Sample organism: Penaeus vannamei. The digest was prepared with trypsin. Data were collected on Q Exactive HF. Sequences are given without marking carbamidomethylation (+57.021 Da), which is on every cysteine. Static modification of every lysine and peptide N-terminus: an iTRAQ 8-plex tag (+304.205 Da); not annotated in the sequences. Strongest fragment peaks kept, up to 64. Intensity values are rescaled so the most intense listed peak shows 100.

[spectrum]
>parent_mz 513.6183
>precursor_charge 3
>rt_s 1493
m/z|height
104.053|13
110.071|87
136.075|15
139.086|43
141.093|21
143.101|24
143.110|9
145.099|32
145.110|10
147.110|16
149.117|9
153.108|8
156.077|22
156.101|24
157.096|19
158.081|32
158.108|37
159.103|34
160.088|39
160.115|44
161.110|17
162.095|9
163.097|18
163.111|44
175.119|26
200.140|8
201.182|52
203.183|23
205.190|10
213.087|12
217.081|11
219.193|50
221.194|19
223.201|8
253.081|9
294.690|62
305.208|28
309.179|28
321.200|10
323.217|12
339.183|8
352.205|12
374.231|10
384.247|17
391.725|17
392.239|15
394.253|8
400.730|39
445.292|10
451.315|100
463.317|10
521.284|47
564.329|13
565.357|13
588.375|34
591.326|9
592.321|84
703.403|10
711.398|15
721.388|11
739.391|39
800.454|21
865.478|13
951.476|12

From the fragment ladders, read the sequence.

Precursor m/z 513.6183 at 3+ works out to 1537.833 Da neutral mass.

y ladder, read from the C-terminal end, beginning with water plus a proton (19.018):
y1 451.315: +432.297 = K(+304.21)
y2 588.375: +137.060 = H
y3 703.403: +115.028 = D
y4 800.454: +97.051 = P
From the last y ion to the whole peptide (MH+): 738.39 = a gap, not read here

b ions, from the N-terminus, starting at a proton (1.007):
b1 392.239: +391.232 = S with the terminal +304.21
b2 521.284: +129.045 = E
b3 592.321: +71.037 = A
b4 739.391: +147.070 = F
b6 951.476: +212.085 = a gap that may be D + P (this step gives no order)
MH+ - H2O - last b ion: 569.35 = a gap that may be H + K(+304.21) (this step gives no order)

matched_peptide = SEAFPDHK; calculated_mass = 1537.835 Da.

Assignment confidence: confident, 99%
Labelled peaks:
451.32,y1
588.38,y2
294.69,y2++
703.40,y3
352.21,y3++
800.45,y4
400.73,y4++
392.24,b1
521.28,b2
592.32,b3
739.39,b4
951.48,b6
391.73,y4-H2O++
721.39,b4-H2O
564.33,a3
711.40,a4
110.07,imm H